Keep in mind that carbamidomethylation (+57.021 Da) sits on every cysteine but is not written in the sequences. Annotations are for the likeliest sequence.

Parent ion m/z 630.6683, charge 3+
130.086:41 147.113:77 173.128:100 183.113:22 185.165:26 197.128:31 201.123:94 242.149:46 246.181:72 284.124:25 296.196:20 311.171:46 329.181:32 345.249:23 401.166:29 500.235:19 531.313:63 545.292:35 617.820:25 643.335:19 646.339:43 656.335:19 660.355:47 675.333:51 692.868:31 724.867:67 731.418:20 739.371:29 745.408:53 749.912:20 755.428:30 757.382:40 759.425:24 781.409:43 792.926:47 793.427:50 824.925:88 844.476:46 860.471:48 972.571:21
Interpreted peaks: 147.113: y1 | 246.181: y2 | 345.249: y3 | 173.128: y3 2+ | 531.313: y5 | 646.339: y6 | 745.408: y7 | 844.476: y8 | 972.571: y9 | 617.820: y11 2+ | 675.333: y12 2+ | 724.867: y13 2+ | 781.409: y14 2+ | 824.925: y15 2+ | 242.149: b3 | 329.181: b4 | 130.086: y1-NH3 | 643.335: y12-CH4SO 2+ | 692.868: y13-CH4SO 2+ | 792.926: y15-CH4SO 2+ | 311.171: b4-H2O | 183.113: int LS-H2O | 201.123: int LS | 401.166: int VDGE | 793.427: y15-CH4SO 2+ M+1
Likeliest peptide: GALSLVDM[Oxidation]DKVVDGEVVK
Chance of being right: 0.99
Close rivals: n/a
Precursor error: +0.8 ppm | Intensity explained: 74% | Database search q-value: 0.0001 | Protein: Polyferredoxin protein MvhB (mvhB, Q50784) | Protein positions: 338-355

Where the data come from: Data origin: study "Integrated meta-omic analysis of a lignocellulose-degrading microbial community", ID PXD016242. The sample: organism: SEM1b microbial consortium (Ruminiclostridium thermocellum, Coprothermobacter proteolyticus, Methanothermobacter thermautotrophicus and others); material: cells from culture; medium: spruce cellulose medium; time: 18 h. Proteolysis was carried out with trypsin. How were the spectra acquired? On Q Exactive, using HCD.